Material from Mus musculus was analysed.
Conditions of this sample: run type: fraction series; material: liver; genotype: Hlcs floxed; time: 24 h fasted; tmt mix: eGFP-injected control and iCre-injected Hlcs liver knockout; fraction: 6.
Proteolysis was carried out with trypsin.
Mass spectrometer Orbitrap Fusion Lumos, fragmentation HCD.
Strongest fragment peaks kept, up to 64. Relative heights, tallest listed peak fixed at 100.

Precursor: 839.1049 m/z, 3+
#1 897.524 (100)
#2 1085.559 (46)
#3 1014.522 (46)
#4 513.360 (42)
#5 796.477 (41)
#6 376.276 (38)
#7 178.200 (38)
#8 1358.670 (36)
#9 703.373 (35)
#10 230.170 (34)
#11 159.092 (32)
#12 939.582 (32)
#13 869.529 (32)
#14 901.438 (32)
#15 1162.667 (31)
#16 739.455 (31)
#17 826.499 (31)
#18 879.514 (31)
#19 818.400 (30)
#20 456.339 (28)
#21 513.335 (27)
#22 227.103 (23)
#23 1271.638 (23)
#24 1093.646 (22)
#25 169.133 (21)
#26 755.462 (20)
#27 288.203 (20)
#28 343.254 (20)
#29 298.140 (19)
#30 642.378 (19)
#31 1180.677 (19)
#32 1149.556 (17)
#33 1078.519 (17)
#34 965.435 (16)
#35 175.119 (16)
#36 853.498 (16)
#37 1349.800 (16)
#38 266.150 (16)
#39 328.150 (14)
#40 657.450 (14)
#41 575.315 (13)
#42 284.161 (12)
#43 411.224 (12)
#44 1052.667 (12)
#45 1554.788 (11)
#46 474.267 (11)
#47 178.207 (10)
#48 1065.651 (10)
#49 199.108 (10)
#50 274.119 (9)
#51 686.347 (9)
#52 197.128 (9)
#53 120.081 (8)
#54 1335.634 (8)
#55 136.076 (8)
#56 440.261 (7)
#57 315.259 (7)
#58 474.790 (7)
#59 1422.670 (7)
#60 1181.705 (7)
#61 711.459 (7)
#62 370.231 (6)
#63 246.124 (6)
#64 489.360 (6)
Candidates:
1. [TMT6plex]-LLGPEGTPVSWALM[Oxidation]DQTGEIR (99%)
Modified residues: a TMT 6/10/11-plex tag on the N-terminus and oxidation on M14; Calculated mass: 2514.2991 Da; Matched intensity: 73%; Backbone bonds with an ion: 17 of 20; Protein match: Glycine N-acyltransferase-like protein (Gm4952, Q5FW57); Residues: 209-229; Protein's organism: Mus musculus; Precursor neutral mass: 2514.293 Da; Order taken from the database: P4-E5, P8-V9, G18-E19
Matched peaks: imm. W at 159.092, int(PV-CO) at 169.133, y1 at 175.119, int(PV) at 197.128, int(TP) at 199.108, int(PE) at 227.103, tag ion at 230.170, int(SW-CO) at 246.124, int(PVS-H2O) at 266.150, int(SW) at 274.119, int(PVS) at 284.161, y2 at 288.203, a1 at 315.259, b1 at 343.254, b2 at 456.339, y4 at 474.267, b3 at 513.360, y5 at 575.315, y6-NH3 at 686.347, y6 at 703.373, a5 at 711.459, b5 at 739.455, b6 at 796.477, y7 at 818.400, a7 at 869.529, b7-H2O at 879.514, b7 at 897.524, y8-CH4SO at 901.438, y8 at 965.435, y9-CH4SO at 1014.522, a9 at 1065.651, y9 at 1078.519, y10-CH4SO at 1085.559, b9 at 1093.646, y10 at 1149.556, b10-H2O at 1162.667, b10 at 1180.677, y11-CH4SO at 1271.638, y11 at 1335.634, y12-CH4SO at 1358.670, y12 at 1422.670, y14-CH4SO at 1554.788